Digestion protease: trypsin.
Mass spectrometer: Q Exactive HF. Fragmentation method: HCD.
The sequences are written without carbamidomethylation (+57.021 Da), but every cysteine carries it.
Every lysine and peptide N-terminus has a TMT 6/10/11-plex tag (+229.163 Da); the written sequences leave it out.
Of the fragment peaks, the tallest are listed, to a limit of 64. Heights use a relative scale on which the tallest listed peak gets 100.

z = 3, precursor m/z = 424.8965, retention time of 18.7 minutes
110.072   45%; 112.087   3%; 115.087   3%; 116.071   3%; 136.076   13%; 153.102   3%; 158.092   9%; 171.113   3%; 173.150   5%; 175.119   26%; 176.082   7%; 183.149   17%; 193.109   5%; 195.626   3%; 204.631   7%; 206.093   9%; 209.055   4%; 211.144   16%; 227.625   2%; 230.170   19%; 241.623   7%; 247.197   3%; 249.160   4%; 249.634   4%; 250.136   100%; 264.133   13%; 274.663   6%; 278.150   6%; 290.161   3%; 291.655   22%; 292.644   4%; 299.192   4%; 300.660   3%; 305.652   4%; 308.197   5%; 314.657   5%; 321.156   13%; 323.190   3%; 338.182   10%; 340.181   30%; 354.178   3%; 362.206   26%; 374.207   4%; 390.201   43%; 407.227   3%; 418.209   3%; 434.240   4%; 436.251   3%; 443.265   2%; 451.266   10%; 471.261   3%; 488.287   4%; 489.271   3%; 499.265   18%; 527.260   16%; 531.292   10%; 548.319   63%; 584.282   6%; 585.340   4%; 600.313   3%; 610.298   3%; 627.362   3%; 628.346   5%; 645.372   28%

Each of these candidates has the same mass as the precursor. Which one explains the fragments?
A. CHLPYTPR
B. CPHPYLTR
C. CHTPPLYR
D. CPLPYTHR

C

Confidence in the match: 99%
Marked peaks:
175.119 y1
338.182 y2
451.266 y3
548.319 y4
274.663 y4 2+
645.372 y5
323.190 y5 2+
390.201 b1
527.260 b2
264.133 b2 2+
314.657 b3 2+
158.092 y1-NH3
321.156 y2-NH3
434.240 y3-NH3
531.292 y4-NH3
628.346 y5-NH3
610.298 b3-H2O
305.652 b3-H2O 2+
354.178 b4-H2O 2+
362.206 a1
499.265 a2
600.313 a3
183.149 internal PL-CO
211.144 internal PL
308.197 internal PPL
374.207 internal PLY
471.261 internal PPLY
110.072 imm H
112.087 imm R-NH3
136.076 imm Y
230.170 tag ion